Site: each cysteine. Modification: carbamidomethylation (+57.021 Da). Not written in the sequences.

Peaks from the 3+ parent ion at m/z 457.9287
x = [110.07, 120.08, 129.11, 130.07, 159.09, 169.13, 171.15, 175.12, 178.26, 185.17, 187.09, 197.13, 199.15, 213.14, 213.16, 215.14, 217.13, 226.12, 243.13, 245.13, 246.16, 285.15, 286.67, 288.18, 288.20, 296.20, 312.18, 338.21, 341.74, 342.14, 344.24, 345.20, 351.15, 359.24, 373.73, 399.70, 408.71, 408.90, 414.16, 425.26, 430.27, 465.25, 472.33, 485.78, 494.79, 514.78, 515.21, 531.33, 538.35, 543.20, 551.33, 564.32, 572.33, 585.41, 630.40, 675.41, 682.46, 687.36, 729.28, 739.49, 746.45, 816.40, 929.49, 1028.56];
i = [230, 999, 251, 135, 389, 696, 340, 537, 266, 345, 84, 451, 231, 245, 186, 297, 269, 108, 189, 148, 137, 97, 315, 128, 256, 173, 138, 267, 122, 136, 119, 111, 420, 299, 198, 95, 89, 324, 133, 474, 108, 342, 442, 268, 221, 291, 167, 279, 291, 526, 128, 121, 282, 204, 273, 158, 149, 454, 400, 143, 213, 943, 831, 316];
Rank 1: TTVAEMGPLLLAR
Confidence: good, 90%
Competing matches: none in contention
Modifications: none; Chemical formula: C60H106N16O18S; Theoretical neutral mass: 1370.7592 Da; Precursor mass error: +3.7 ppm; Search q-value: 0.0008; Protein: ATP-binding protein (RHE_CH01181, Q2KB00)
Peak annotations: y1 (175.12), y2 (246.16), y6(2+) (341.74), y3 (359.24), y4 (472.33), y5 (585.41), y6 (682.46), y7 (739.49)
Probably mixed in: FPVVLEDFHIR/3 at m/z 457.92, with b2 (245.13), y2 (288.20), y3 (425.26), y4 (572.33), y5 (687.36), y6 (816.40), y7 (929.49), y8 (1028.56)

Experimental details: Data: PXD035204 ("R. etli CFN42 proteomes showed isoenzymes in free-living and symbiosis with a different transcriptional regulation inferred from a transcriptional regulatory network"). This one is from Rhizobium etli CFN 42. Recorded for this sample: strain: CFN42; material: bacteroids from root nodules; setting: symbiosis with Phaseolus vulgaris; time: 18 days post-inoculation. Digestion of the proteins employed trypsin. Note that the data were acquired on LTQ with HCD fragmentation.